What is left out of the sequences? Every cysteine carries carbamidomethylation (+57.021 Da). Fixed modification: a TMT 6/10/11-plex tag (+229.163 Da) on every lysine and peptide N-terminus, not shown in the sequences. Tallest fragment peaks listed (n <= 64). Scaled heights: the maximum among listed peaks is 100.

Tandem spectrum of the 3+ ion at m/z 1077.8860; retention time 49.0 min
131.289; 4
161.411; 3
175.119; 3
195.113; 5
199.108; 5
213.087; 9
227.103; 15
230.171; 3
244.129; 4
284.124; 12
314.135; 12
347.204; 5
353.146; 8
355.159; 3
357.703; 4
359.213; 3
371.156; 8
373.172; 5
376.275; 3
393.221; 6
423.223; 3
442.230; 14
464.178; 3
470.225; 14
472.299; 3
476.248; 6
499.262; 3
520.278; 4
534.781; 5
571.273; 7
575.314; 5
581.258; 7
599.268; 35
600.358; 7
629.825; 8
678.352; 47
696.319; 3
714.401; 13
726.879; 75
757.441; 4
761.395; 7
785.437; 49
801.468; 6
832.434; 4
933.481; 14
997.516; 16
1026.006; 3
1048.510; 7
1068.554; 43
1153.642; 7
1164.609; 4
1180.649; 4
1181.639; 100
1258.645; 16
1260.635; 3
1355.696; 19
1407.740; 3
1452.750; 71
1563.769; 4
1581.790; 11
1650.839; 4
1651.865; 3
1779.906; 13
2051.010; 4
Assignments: 175.119 y1+, 347.204 y3+, 476.248 y4+, 575.314 y5+, 761.395 y6+, 832.434 y7+, 933.481 y8+, 1048.510 y9+, 1258.645 y11+, 629.825 y11++, 1355.696 y12+, 678.352 y12++, 1452.750 y13+, 726.879 y13++, 1581.790 y14+, 2051.010 y19+, 1026.006 y19++, 359.213 b1+, 472.299 b2+, 600.358 b3+, 714.401 b4+, 785.437 b5+, 997.516 b7+, 1068.554 b8+, 1181.639 b9+, 1407.740 b11+, 1779.906 b15+, 1563.769 y14-H2O+, 1164.609 b9-NH3+, 757.441 a5+, 1153.642 a9+, 195.113 PP internal, 199.108 PE-CO internal, 213.087 PD internal, 227.103 PE internal, 244.129 SGV internal, 284.124 APD internal, 314.135 PES internal, 355.159 APDA internal, 371.156 PESG internal, 373.172 ESGV internal, 423.223 VEPP internal, 470.225 PESGV internal, 520.278 PPPLD internal, 599.268 PESGVE internal, 230.171 whole tag
Leading candidate: ELQNAPDAIPESGVEPPPLDTAWVEATR, 99%
Modified residues: only the fixed ones
Monoisotopic mass: 3230.6298 Da
Precursor error: +2.0 ppm
Backbone bonds with an ion: 21 of 27
Protein: COP9 signalosome complex subunit 1 (Gps1, P97834)
Residues: 88-115
Species: Rattus norvegicus
Residues whose order the peaks leave open: P6-D7, P10-E11, S12-V14, P18-L19, A26-T27

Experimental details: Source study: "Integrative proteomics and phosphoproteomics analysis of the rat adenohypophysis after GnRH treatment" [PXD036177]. Source species: Rattus norvegicus. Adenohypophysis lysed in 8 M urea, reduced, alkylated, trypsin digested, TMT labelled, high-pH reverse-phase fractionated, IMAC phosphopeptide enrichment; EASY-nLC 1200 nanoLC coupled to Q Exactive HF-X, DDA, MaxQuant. The sample: material: adenohypophysis; multiplexed conditions: negative control and GnRH (gonadorelin) treated. The digesting enzyme was trypsin. Fragmentation was done with HCD.